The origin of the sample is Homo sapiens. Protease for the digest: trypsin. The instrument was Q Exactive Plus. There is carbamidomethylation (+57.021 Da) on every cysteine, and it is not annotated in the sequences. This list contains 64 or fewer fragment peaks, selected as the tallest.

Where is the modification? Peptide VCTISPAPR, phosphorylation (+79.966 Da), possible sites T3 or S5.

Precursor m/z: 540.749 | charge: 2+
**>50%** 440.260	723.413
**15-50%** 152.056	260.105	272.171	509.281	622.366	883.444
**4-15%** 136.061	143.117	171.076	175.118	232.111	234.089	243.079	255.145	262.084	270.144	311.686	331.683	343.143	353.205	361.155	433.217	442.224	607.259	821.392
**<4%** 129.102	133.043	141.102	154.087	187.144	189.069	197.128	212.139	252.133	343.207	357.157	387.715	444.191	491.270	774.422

Fits S5, not T3: b3+ at 361.155 and y5+ at 607.259. S5 carries the modification: VCTIS(+79.97)PAPR.

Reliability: very high, 99%
Fragment annotation:
- C(cam) immonium, 133.043
- y1+, 175.118
- a2+, 232.111
- int. CT-CO, 234.089
- y2-NH3+, 255.145
- b2+, 260.105
- int. CT, 262.084
- y2+, 272.171
- y6-H3PO4++, 311.686
- b3-H2O+, 343.143
- y3+, 343.207
- b3+, 361.155
- y4+, 440.260
- y8-H3PO4++, 442.224
- y5-H3PO4+, 509.281
- y5+, 607.259
- y6-H3PO4+, 622.366
- y7-H3PO4+, 723.413
- y7+, 821.392
- y8-H3PO4+, 883.444